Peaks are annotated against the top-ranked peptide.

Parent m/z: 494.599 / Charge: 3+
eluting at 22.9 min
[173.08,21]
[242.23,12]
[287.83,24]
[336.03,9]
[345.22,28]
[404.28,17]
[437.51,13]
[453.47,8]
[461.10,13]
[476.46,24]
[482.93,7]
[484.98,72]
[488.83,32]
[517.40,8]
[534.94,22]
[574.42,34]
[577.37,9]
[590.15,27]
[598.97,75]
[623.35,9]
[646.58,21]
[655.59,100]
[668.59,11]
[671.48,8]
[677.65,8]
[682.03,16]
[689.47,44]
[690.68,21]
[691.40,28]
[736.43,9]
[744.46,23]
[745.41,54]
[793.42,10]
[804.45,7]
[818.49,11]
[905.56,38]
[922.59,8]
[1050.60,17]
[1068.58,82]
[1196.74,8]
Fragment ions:
ion	m/z
y_3	404.28
y_4	517.40
y_5	574.42
y_5^2+	287.83
y_6	689.47
y_6^2+	345.22
y_7	818.49
y_8	905.56
y_8^2+	453.47
y_9	1068.58
y_9^2+	534.94
y_10	1196.74
y_10^2+	598.97
y_11^2+	655.59
y_11^3+	437.51
y_12^3+	461.10
b_2	173.08
b_5	577.37
b_7	793.42
b_12^2+	668.59
y_6-18	671.48
y_11-18^2+	646.58
y_12-18^2+	682.03
y_9-18 or a_10	1050.60
p-18^3+	488.83
ID: TAIKYSEDGIKEK, secure
Modified residues: none; Matched intensity: 68%

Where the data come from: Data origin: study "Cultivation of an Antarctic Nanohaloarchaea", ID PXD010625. Sample conditions: run type: fraction series; organism: Candidatus Nanohaloarchaeum antarcticus with Halorubrum lacusprofundi (enrichment co-culture); material: cells (whole cell protein extract); extract: SDS-PAGE gel slice, in-gel trypsin digest; fraction: gel slice 175-315 kDa. The proteins had been digested by trypsin. Instrument | Orbitrap Fusion Lumos. The fragment scans are low resolution (about ±0.5 m/z).